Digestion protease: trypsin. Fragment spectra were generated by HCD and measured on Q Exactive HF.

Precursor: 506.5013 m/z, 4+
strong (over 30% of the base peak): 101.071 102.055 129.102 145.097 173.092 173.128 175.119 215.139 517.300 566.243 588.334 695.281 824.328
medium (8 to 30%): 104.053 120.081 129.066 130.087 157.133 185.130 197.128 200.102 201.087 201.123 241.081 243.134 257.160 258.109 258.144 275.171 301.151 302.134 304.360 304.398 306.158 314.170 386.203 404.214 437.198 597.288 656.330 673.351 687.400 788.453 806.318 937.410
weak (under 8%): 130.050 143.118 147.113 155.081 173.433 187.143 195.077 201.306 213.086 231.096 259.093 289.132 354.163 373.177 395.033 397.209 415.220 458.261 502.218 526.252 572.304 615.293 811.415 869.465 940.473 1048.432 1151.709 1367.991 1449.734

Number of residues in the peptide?
The peptide is 17 residues long.

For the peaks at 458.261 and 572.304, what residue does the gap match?
That is a gap of 114.043, so it matches asparagine (N) (residue mass 114.043).

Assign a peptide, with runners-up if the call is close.
TKEVNTLTAQIEEEMMR [98%]

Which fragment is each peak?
{"imm E": 102.06, "imm Q": 101.07, "y(5)": 695.28, "y(4)": 566.24, "y(1)": 175.12, "y(6)": 824.33, "y(3)": 437.20, "y(2)": 306.16, "y(7)": 937.41, "imm M": 104.05, "int(TAQ)": 301.15, "y(6)-H2O": 806.32, "b(6)": 673.35, "b(6)-NH3": 656.33, "y(2)-NH3": 289.13, "b(8)-H2O": 869.47, "y(8)-NH3": 1048.43, "b(5)": 572.30, "b(4)": 458.26}

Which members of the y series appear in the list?
y1, y2, y3, y4, y5, y6 and y7.